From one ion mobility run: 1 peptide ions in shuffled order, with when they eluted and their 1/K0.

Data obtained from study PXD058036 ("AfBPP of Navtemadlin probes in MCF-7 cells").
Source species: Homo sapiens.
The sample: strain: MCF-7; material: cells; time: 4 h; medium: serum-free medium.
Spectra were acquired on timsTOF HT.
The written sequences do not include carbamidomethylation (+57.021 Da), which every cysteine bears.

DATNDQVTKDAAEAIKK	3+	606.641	7.2	0.858